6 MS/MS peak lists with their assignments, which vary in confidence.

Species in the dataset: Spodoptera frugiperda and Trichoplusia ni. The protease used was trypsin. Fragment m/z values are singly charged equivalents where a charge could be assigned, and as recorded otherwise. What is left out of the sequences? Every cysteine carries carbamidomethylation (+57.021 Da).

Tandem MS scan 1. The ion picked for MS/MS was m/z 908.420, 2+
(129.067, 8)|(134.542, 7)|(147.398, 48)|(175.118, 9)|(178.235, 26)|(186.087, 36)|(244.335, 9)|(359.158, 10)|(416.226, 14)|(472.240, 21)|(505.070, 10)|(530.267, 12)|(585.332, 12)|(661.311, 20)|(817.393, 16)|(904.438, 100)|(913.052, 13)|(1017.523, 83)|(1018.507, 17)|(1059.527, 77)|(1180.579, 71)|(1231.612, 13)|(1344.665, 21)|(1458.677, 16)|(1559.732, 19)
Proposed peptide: GQATDYYLSGVMNPSGR (99%)
Identified fragments:
175.118  y1
416.226  y4
530.267  y5
661.311  y6
817.393  y8
904.438  y9
1017.523  y10
1180.579  y11
1458.677  y13
1559.732  y14
186.087  b2

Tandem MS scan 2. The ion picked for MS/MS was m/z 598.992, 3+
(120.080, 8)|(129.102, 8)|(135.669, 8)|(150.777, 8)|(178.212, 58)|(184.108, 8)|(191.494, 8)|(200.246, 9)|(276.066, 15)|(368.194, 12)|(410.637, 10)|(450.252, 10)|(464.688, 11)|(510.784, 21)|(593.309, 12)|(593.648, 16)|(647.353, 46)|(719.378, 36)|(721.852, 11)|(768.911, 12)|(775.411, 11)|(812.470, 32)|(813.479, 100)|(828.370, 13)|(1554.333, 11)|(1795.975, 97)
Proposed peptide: RLQLTEAHAQPVFER (60%)
Identified fragments:
647.353  y5
775.411  y6
812.470  b7
510.784  b9^2
593.309  parent-NH3^3
120.080  F immonium
593.648  parent-NH3^3+i

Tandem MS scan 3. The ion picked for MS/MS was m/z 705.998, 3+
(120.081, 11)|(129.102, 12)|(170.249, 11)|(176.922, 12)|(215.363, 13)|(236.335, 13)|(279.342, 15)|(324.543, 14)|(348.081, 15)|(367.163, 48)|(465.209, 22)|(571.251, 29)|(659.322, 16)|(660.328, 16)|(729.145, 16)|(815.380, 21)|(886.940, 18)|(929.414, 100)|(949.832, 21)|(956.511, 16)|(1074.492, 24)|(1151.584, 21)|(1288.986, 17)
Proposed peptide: SPDRDPFNISNDVFYMAK (90%)
Identified fragments:
659.322  y5
1074.492  y9
571.251  b5
815.380  b7
929.414  b8
465.209  b8^2
129.102  y1-H2O
120.081  F immonium

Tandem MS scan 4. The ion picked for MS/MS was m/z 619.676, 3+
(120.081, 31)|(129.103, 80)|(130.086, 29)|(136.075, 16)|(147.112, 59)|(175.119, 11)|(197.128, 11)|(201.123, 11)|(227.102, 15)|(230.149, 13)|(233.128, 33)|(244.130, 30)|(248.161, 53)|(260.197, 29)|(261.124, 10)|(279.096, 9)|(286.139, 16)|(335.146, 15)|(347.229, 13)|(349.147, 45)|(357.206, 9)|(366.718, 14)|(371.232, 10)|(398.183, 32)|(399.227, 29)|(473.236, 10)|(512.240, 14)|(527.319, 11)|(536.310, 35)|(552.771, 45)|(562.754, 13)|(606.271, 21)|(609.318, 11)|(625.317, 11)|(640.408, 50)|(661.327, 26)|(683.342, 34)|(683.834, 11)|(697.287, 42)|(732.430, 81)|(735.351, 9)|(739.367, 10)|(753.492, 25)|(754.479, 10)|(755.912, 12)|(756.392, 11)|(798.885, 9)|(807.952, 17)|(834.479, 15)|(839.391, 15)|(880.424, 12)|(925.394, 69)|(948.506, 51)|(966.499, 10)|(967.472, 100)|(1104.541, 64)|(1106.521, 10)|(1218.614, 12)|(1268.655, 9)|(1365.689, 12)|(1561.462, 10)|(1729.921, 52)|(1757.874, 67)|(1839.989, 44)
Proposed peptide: KDAVLIIHNEVYDVTK (99%)
Identified fragments:
147.112  y1
248.161  y2
347.229  y3
625.317  y5
967.472  y8
1104.541  y9
552.771  y9^2
609.318  y10^2
244.130  b2
527.319  b5
640.408  b6
753.492  b7
755.912  b13^2
129.103  y1-H2O
130.086  y1-NH3
230.149  y2-H2O
227.102  b2-NH3
286.139  internal-DAV
399.227  internal-DAVL
136.075  Y immonium

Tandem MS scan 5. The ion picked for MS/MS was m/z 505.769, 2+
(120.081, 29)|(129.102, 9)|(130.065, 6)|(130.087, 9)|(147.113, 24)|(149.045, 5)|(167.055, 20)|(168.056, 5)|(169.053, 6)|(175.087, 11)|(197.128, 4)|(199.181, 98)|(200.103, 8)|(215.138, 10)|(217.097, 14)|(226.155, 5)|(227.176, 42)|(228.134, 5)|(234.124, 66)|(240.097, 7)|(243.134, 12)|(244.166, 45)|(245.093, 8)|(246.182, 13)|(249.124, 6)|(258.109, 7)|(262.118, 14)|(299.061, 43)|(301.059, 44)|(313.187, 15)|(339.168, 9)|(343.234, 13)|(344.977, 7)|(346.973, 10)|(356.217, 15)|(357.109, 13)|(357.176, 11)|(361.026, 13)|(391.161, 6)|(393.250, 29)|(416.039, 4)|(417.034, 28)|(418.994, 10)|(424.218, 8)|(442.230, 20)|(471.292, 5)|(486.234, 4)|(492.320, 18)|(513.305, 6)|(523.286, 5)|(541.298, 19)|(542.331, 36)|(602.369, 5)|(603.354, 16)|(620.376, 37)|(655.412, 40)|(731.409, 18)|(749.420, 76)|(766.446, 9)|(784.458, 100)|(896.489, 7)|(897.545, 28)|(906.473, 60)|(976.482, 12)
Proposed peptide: NFEQVFVK (99%)
Identified fragments:
147.113  y1
246.182  y2
393.250  y3
492.320  y4
620.376  y5
749.420  y6
896.489  y7
262.118  b2
391.161  b3
129.102  y1-H2O
130.087  y1-NH3
603.354  y5-NH3
731.409  y6-H2O
245.093  b2-NH3
234.124  a2
339.168  internal-EQV-H2O
357.176  internal-EQV
120.081  F immonium

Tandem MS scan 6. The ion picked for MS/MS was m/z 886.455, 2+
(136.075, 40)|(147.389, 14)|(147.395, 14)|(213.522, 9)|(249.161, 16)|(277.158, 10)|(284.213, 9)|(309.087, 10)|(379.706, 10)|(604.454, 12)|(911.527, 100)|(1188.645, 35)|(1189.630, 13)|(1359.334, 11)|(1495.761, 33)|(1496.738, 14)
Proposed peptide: YLSGYYNPGLEVLQR (60%)
Identified fragments:
911.527  y8
1188.645  y10
1495.761  y13
277.158  b2
249.161  a2
136.075  Y immonium